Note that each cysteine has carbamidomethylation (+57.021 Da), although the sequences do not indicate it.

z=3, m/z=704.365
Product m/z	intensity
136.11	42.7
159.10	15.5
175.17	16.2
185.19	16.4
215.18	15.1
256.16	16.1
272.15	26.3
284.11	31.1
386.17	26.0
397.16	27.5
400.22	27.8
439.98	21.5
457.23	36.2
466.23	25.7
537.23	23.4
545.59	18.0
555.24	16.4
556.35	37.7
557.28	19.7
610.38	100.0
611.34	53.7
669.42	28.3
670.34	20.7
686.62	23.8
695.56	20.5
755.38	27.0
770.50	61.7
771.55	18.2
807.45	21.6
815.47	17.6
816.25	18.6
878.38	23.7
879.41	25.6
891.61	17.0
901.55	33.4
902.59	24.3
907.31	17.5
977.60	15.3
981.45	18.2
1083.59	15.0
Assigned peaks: 175.17 (y1) | 272.15 (y2) | 386.17 (y3) | 457.23 (y4) | 556.35 (y5) | 669.42 (y6) | 770.50 (y7) | 901.55 (y8) | 284.11 (b3) | 397.16 (b4) | 555.24 (b6) | 755.38 (b8) | 466.23 (b5-H2O) | 537.23 (b6-H2O) | 256.16 (a3) | 771.55 (y7 isotope) | 902.59 (y8 isotope)
Assignment: [Delta:H(2)C(2)]-AGELSAAEIDNLMTIVANPR
Posterior probability: 0.85
Lower-ranked matches: nothing close
Monoisotopic mass: 2110.0729 Da

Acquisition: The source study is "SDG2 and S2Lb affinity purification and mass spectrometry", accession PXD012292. Organism: Arabidopsis thaliana. The sample: material: seedlings; time: 10 days old. Cleavage enzyme: trypsin. For these measurements the instrument was Orbitrap Fusion. Fragments were measured at unit resolution, so match them within 0.5 m/z.